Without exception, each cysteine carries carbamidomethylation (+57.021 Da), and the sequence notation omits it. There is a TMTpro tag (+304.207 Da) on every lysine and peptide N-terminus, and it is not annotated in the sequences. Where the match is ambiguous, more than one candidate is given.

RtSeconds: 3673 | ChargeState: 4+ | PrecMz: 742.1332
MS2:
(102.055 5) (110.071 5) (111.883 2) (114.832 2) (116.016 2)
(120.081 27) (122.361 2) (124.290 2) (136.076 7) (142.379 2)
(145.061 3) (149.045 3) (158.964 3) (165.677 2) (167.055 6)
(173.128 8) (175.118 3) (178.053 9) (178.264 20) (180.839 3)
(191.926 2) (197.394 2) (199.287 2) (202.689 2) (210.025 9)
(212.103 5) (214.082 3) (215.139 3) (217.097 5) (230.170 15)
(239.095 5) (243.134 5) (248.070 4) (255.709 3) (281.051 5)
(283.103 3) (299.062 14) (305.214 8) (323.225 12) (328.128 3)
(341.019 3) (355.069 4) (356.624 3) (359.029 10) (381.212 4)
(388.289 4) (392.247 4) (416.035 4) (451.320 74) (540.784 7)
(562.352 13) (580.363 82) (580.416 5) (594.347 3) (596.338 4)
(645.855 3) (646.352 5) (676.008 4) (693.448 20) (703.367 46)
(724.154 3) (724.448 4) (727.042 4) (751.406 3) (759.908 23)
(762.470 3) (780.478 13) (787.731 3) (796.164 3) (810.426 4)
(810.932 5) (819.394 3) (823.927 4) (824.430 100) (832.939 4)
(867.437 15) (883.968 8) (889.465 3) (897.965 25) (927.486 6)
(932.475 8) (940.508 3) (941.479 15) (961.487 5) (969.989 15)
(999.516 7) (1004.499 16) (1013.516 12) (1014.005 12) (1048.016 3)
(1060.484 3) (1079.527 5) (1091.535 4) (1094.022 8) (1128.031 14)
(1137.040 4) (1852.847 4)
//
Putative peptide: STTTGDGRPLDIEFSGSCSLEK
Est. probability: 0.99
Modifications: only the fixed ones
Elemental formula: C113[13C]14H207N29[15N]4O45S
Calculated mass: 2964.4996 Da
Precursor error: +1.4 ppm
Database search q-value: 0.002
Protein: NADH dehydrogenase [ubiquinone] 1 alpha subcomplex subunit 10, mitochondrial (Ndufa10, Q99LC3)
Observed mass: 2964.504 Da
Explained peaks: 102.06 = Imm-E | 120.08 = Imm-F | 145.06 = int(SG) | 215.14 = int(IE-CO) | 243.13 = int(IE) | 248.07 = int(SC) | 305.21 = intact tag | 392.25 = b1 | 451.32 = y1 | 540.78 = b8^2 | 562.35 = y2-H2O | 580.36 = y2 | 594.35 = b3 | 645.86 = b10^2 | 646.35 = b10^2 isotope | 693.45 = y3 | 703.37 = b11^2 | 759.91 = b12^2 | 762.47 = y4-H2O | 780.48 = y4 | 824.43 = b13^2 | 867.44 = b6 | 897.97 = b14^2 | 932.48 = b15-H2O^2 | 940.51 = y5 | 941.48 = b15^2 | 969.99 = b16^2 | 1004.50 = b17-H2O^2 | 1013.52 = b17^2 | 1128.03 = b19-H2O^2 | 1137.04 = b19^2

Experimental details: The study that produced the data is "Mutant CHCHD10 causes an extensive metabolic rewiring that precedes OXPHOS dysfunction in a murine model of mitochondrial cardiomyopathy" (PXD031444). This sample is of Mus musculus origin. Conditions of this sample: material: heart. Digestion enzyme: trypsin. The instrument was Orbitrap Fusion Lumos, and the fragmentation method was HCD.